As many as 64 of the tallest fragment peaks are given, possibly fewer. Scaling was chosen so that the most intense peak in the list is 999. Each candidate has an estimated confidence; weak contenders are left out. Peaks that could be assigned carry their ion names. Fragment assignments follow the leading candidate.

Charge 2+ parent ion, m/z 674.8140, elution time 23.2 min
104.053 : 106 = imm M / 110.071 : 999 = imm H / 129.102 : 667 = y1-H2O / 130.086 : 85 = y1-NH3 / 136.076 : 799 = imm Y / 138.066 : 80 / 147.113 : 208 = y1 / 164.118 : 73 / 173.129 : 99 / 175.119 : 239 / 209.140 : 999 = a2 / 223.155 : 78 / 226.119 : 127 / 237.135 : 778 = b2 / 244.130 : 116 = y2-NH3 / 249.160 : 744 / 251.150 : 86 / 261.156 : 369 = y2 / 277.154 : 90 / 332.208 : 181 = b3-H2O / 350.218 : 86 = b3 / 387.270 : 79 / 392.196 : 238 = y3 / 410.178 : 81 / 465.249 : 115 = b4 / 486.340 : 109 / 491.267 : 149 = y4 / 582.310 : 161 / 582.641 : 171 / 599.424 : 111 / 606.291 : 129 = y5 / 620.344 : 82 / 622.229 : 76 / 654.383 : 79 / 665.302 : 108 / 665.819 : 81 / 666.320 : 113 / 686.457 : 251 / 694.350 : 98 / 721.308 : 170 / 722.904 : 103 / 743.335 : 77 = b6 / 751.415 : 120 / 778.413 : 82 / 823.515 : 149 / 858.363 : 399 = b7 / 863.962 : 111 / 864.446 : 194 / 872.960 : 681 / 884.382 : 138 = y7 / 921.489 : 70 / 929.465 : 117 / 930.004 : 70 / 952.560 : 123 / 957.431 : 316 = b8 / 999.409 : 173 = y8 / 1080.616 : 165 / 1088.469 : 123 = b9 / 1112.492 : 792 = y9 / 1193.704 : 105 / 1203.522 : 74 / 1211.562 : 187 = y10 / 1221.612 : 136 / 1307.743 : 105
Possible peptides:
1) HVLDYDDVMNK (99%)
Modified residues: none
Formula: C58H89N15O20S
Calculated mass: 1347.6129 Da
Precursor mass error: +0.4 ppm
Explained intensity: 59%
Bonds covered: 9 of 10
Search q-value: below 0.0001
Protein: Protein translocase subunit SecA (secA, B2UPV6)

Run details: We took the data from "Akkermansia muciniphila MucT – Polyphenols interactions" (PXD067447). Organism: Akkermansia muciniphila ATCC BAA-835. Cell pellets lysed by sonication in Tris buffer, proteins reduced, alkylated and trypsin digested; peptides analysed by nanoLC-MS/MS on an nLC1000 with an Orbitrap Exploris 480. Sample conditions: strain: MucT (ATCC BAA-835); material: cells; medium: basal medium; treatment: vehicle control; time: 12 h. Proteins were digested with trypsin. Precursors were fragmented using HCD; instrument: Orbitrap Exploris 480.